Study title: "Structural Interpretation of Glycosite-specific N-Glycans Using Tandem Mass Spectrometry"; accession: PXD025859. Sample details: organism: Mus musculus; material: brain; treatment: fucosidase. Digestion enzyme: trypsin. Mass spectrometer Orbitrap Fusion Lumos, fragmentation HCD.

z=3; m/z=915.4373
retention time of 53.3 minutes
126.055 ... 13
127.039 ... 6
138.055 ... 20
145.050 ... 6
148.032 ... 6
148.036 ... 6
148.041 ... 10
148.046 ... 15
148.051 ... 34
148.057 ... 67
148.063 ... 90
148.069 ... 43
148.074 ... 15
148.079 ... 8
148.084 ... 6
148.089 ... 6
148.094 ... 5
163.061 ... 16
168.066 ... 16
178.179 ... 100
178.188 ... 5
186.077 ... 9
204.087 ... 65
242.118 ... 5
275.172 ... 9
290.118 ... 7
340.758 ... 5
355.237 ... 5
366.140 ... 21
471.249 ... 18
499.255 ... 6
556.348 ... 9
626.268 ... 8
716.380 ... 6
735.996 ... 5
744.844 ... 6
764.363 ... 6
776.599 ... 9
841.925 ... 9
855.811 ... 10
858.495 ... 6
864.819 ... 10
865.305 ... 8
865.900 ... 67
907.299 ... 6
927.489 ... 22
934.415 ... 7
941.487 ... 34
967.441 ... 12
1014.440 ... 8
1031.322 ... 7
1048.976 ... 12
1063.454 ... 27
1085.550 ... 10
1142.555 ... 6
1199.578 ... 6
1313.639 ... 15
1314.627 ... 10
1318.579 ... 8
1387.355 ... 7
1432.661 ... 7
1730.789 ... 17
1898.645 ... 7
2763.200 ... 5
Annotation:
y3 +GAK: 275.172
y6 +PAL: 556.348
y7 +C[Carbamidomethyl]: 716.380
y10 +PGA: 941.487
y10^2+: 471.249
y12 +GS: 1085.550
y13 +G: 1142.555
y14 +G: 1199.578
y16 +GG: 1313.639
b11: 934.415
b12 +E: 1063.454
b15 +PSA: 1318.579
Hits:
1) SPSVSSSSSGAEPSALGGGGGSPGAC[Carbamidomethyl]PALGAK - 90%
Modified residues: carbamidomethylation on C26
Molecular formula: C111H182N34O45S
Error: +6.6 ppm
Bond coverage: 11 of 31
Taxon: Mus musculus
Specificity: one end was not made by the enzyme
Residues whose order the peaks leave open: S1-A11, P13-A15, G21-S22, P23-A25, P27-L29, G30-K32